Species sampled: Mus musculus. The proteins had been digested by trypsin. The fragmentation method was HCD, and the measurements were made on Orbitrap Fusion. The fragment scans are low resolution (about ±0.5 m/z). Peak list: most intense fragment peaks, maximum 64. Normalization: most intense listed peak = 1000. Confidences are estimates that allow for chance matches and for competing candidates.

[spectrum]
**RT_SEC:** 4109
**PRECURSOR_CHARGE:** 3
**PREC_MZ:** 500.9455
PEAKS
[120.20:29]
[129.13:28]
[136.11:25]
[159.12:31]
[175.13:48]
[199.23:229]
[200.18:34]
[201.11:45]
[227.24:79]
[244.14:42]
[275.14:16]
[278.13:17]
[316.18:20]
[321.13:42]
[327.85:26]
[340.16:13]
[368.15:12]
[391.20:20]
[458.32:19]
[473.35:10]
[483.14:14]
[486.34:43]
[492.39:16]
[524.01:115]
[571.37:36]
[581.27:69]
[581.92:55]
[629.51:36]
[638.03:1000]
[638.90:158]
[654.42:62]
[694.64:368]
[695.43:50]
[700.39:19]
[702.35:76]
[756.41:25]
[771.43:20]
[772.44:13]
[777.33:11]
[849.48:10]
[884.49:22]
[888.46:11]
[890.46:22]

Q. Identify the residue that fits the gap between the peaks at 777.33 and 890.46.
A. The spacing of 113.13 matches leucine or isoleucine (L/I), whose residue mass is 113.08.

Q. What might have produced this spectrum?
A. LLLDRLEEQICR
Confidence: firm, 99%

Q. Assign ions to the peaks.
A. 175.13 y1; 777.33 y6; 890.46 y7; 524.01 y8++; 581.27 y9++; 638.03 y10++; 694.64 y11++; 227.24 b2; 199.23 a2

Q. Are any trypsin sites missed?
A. Missed cleavage count: 1; located after R5.

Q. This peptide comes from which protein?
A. HAUS augmin-like complex, subunit 6 (Haus6, Q6NV99), residues 278 to 289; it is shared, with other genes numbering 1.